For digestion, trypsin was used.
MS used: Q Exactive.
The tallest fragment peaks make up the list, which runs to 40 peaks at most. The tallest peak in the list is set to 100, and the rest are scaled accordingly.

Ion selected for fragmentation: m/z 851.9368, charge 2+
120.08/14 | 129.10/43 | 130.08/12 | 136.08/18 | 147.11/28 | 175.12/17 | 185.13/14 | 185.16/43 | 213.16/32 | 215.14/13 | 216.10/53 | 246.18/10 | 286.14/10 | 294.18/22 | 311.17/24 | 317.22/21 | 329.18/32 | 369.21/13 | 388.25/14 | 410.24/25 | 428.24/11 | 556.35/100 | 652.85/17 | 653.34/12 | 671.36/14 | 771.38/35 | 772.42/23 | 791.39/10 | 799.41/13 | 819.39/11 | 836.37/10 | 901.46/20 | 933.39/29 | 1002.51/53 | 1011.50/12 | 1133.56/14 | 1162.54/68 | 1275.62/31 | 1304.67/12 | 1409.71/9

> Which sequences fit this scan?
VLSQLC(cam)TETDPAAAVK, 99%

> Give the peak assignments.
129.10: y1-H2O
130.08: y1-NH3
147.11: y1
185.16: a2
213.16: b2
216.10: internal-SQ
246.18: y2
311.17: internal-PAAA
317.22: y3
329.18: internal-LSQ
410.24: b4-H2O
556.35: y6
772.42: y8
901.46: y9
1002.51: y10
1162.54: y11
1275.62: y12

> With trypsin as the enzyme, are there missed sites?
No.

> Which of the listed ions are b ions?
b2.